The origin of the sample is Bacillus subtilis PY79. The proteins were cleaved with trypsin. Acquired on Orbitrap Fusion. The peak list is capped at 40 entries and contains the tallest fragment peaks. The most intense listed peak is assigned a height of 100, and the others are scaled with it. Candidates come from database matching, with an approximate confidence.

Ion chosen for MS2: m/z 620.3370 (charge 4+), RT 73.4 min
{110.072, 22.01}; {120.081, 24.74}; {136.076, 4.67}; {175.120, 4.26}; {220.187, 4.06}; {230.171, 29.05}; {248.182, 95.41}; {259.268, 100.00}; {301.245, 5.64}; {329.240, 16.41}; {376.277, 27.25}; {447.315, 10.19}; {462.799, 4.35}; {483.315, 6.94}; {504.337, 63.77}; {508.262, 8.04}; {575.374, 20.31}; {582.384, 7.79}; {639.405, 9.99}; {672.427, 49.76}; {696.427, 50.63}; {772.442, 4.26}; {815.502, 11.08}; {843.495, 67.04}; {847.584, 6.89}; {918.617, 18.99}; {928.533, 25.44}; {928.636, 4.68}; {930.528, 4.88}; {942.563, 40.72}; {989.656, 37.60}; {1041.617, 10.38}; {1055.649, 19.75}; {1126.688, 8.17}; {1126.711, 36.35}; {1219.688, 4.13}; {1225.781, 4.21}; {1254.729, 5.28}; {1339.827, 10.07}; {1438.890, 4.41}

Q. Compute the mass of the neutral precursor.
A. 2477.319 Da [(m/z − 1.00728) × 4].

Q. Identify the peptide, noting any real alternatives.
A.
1. [+229.1629]-VPGVGGFVLAM[+15.9949]GM[+15.9949]ASGNPAGAK[+229.1629] (almost certain, 99%)

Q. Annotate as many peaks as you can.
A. 843.495: b7; 504.337: y3; 696.427: b6; 672.427: y5; 942.563: b8; 230.171: whole tag; 376.277: y1; 120.081: imm F; 575.374: y4; 1055.649: b9; 329.240: b1; 815.502: a7; 447.315: y2; 639.405: b5; 1126.688: b10; 582.384: b4; 483.315: b3; 301.245: a1; 930.528: y8

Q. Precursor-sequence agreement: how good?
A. Error in ppm: +0.5 (calculated m/z 620.3367).

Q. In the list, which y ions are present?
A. y1, y2, y3, y4, y5 and y8.

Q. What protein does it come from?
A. Sporulation integral membrane protein YlbJ (ylbJ, O34765), residues 81 to 102.